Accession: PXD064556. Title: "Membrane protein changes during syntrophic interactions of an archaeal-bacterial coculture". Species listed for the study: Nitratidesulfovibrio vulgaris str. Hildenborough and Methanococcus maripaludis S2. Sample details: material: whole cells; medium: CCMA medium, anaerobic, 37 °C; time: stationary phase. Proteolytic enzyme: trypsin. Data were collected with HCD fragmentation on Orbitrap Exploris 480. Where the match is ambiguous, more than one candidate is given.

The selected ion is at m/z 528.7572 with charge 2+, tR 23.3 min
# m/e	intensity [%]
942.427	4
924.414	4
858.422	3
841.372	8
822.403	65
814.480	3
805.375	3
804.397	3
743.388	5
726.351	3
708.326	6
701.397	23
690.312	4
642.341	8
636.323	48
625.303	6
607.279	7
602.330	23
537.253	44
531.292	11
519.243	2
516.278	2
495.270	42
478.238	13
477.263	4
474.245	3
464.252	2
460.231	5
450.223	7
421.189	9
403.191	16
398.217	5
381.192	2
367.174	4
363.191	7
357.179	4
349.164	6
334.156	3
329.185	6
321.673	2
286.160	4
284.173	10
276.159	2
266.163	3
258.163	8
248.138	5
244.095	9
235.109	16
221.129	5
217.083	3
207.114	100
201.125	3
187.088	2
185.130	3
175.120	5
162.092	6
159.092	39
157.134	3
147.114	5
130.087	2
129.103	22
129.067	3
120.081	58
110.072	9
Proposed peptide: SFWVSSSEK (firm)
Monoisotopic mass: 1055.4924 Da; Mass error: +7.1 ppm; Bonds covered: 7 of 8; Protein: Conserved hypothetical archaeal protein (MMP0914, Q6LYS4); Protein positions: 121-129; Protein's organism: Methanococcus maripaludis; Measured neutral mass: 1055.500 Da
Labelled peaks: 207.114 is a2, 822.403 is y7, 120.081 is immonium F, 636.323 is y6, 537.253 is y5, 159.092 is immonium W, 129.103 is y1-H2O, 403.191 is y7-NH3++, 235.109 is b2, 421.189 is b3, 363.191 is y3, 450.223 is y4, 147.114 is y1, 805.375 is y7-NH3, 217.083 is SE internal, 804.397 is y7-H2O, 334.156 is FW internal, 130.087 is y1-NH3, 519.243 is y5-H2O, 276.159 is y2
Another precursor seems to contribute: SFKDFTDTFPNHK/3 at m/z 528.59, with 284.173 is y2, 398.217 is y3, 495.270 is y4, 625.303 is b5, 642.341 is y5, 726.351 is b6, 743.388 is y6, 841.372 is b7, 942.427 is b8